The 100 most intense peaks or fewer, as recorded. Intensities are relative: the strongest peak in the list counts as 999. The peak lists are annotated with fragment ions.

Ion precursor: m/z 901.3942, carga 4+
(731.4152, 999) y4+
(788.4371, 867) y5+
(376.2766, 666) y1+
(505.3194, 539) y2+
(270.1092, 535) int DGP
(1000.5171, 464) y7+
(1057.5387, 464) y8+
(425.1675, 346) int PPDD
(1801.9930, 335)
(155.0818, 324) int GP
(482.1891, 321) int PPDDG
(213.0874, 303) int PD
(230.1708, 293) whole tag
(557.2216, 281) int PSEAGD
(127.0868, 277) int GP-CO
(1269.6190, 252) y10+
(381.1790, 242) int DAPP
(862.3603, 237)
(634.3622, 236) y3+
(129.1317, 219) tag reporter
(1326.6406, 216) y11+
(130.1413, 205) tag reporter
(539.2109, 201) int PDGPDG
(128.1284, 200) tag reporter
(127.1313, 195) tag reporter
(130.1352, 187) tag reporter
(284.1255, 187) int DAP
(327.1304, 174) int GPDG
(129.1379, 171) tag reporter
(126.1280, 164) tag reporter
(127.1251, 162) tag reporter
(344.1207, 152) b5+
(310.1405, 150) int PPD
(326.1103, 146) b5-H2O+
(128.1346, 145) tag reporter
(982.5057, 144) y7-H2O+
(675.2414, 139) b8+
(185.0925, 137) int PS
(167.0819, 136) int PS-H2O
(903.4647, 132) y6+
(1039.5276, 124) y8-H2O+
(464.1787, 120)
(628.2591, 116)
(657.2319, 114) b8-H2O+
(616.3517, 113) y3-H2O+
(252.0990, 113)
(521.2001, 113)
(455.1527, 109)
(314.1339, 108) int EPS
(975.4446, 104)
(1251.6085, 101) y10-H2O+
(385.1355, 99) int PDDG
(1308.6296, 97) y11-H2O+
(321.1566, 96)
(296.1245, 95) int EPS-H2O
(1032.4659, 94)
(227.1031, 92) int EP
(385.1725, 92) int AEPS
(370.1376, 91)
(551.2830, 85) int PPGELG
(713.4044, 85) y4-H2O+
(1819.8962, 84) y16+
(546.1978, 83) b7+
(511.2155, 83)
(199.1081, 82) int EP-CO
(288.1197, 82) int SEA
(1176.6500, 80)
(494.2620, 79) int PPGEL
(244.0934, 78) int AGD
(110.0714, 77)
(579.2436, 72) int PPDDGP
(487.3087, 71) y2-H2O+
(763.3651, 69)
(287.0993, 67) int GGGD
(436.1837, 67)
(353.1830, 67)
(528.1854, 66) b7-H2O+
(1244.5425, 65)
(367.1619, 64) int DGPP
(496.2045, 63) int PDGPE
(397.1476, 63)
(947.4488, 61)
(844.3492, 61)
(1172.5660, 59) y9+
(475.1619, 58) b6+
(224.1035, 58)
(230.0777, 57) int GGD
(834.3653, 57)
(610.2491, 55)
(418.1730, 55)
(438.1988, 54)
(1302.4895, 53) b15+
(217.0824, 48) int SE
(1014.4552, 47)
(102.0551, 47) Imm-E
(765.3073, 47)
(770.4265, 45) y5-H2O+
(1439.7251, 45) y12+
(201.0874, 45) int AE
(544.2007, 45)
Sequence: GGGGDMAEPSEAGDAPPDDGPPGELGPDGPDGPEEK(+229.16)
Confidence: 99%
Modified residues: a TMT 6/10/11-plex tag on K36 | Molecular formula: C146[13C]4H225N38[15N]O62S | Error: -0.0 ppm | Matched intensity: 84% | Bond coverage: 18 of 35 | From protein: U1 small nuclear ribonucleoprotein 70 kDa (SNRNP70, P08621) | Residues: 311-346 | Stretches of unproven order: G1-D5, P9-A15, P16-G20, P21-E24

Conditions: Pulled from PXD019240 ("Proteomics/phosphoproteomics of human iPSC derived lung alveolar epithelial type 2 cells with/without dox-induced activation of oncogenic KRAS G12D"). The sample material stems from Homo sapiens. Human iPSC-derived alveolar epithelial type 2 cells (iAEC2s) engineered with a doxycycline-inducible oncogenic KRAS G12D cassette were used to model the earliest events of lung adenocarcinoma initiation. Dox-exposed and vehicle-exposed cells were compared by TMT-labelled deep proteomics and phosphoproteomics; all eight samples were pooled in one TMT set, so every run holds both conditions. Conditions of this sample: strain: iPSC line with NKX2-1 GFP and SFTPC tdTomato reporters; material: iPSC-derived alveolar epithelial type 2 cells; genotype: doxycycline-inducible KRAS G12D in AAVS1; extract: whole proteome; tmt mix: doxycycline vs vehicle. Enzyme used for proteolysis: trypsin. Analysis was carried out on Q Exactive HF-X. Multiply charged fragments may be listed at their singly charged m/z, since the data were charge-deconvoluted.